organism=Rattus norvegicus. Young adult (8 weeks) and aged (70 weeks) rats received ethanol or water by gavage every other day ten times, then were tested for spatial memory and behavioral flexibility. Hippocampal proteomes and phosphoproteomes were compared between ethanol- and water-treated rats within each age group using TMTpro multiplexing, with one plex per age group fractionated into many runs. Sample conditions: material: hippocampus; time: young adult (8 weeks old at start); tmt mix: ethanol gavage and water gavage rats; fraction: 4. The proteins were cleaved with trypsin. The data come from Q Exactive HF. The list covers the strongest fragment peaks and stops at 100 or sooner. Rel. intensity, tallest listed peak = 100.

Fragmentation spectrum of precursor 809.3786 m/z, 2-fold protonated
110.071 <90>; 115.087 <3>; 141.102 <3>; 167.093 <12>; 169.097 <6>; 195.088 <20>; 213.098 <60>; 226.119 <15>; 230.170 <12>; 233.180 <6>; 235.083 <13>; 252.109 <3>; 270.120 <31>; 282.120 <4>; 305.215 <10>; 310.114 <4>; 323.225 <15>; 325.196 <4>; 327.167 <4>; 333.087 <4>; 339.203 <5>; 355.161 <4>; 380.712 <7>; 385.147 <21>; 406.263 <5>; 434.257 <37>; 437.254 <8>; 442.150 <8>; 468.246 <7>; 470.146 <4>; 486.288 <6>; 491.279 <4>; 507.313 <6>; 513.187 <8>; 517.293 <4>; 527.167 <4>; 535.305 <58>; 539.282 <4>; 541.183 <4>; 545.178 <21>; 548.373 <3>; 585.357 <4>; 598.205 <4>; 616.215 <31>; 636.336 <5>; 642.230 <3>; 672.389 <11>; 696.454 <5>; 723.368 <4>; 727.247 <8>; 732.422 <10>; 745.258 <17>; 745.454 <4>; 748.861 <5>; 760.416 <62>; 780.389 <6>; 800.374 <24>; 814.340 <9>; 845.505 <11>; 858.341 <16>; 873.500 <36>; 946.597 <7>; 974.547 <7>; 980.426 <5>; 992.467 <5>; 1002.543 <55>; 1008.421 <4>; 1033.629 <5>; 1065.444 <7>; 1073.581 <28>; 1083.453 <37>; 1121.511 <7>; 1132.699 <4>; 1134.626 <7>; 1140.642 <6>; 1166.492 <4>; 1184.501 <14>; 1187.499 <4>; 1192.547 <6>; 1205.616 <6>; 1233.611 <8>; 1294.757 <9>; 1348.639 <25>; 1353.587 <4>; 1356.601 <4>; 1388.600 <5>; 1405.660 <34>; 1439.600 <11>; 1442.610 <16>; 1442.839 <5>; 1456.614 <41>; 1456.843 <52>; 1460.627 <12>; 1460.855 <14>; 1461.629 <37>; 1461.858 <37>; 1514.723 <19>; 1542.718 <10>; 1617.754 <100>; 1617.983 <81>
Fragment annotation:
parent 1617.754
immonium H 110.071
b4 760.416
y2 213.098
b2 535.305
b6 1002.543
y10 1083.453
b1 434.257
b5 873.500
b10 1405.660
y6 616.215
y3 270.120
b7 1073.581
b9 1348.639
parent-H2O(2+) 800.374
y5 545.178
y4 385.147
y2-H2O 195.088
a11 1514.723
y7 745.258
y8 858.341
internal-PQ 226.119
y11 1184.501
a5 845.505
tag ion 305.215
a4 732.422
b11 1542.718
y7-H2O 727.247
b8 1233.611
a6 974.547
y10-H2O 1065.444
internal-PQLE 468.246
a2 507.313
a8 1205.616
a1 406.263
internal-PQL 339.203
internal-TPQ 327.167
y6-H2O 598.205
internal-PQLEA 539.282
y5-H2O 527.167
y11-H2O 1166.492
internal-C(cam)DG 333.087
internal-C(cam)DGH 470.146
internal-DGH 310.114
b2-H2O 517.293
y3-H2O 252.109
Matches:
  (tmtpro)-ETPQLEAC(cam)DGHG (99%)
Mods: a TMTpro tag on the N-terminus and carbamidomethylation on C8 | Molecular formula: C60[13C]7H105N17[15N]2O25S | Theoretical neutral mass: 1616.7425 Da | Error: +0.1 ppm | Cleavages seen: 10 of 11 | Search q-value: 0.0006 | Precursor neutral mass: 1616.743 Da | Residues the ladder does not order: P3-Q4